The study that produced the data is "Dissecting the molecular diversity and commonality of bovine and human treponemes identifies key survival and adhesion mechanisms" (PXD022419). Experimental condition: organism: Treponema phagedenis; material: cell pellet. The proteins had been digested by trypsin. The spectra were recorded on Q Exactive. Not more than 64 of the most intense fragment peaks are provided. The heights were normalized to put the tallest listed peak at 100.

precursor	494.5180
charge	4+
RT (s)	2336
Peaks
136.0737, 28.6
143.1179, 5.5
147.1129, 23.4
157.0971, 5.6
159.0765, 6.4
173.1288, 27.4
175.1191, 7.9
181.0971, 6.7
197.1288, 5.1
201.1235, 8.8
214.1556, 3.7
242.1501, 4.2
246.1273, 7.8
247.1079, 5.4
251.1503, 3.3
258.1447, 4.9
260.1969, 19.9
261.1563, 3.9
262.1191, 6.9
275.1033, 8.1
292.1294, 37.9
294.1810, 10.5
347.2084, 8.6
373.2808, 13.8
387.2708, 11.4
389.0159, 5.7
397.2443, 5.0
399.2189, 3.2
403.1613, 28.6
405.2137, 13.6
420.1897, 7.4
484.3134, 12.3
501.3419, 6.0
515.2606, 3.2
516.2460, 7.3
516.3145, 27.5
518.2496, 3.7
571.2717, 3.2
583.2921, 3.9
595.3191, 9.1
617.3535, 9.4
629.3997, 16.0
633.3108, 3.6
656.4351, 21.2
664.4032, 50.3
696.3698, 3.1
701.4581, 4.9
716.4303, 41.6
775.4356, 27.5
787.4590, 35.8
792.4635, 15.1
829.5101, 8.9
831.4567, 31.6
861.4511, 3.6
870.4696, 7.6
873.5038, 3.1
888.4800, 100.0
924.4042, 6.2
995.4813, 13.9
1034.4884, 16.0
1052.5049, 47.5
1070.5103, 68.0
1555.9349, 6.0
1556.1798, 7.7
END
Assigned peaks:
147.1129,y1
260.1969,y2
373.2808,y3
501.3419,y4
664.4032,y5
792.4635,y6
595.3191,b5
696.3698,b6
1070.5103,b10
484.3134,y4-NH3
775.4356,y6-NH3
995.4813,b9-H2O
1052.5049,b10-H2O
583.2921,b11-H2O(2+)
258.1447,int SGL
405.2137,int LQY
420.1897,int QYQ
136.0737,Y immonium
Peptide: KTDIHTTESGLQYQIIK (confident, 99%)
Modifications: none; Theoretical neutral mass: 1974.0422 Da; Precursor error: +0.3 ppm; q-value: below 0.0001; Order not fixed by the main ion series: K1-H5, T7-G10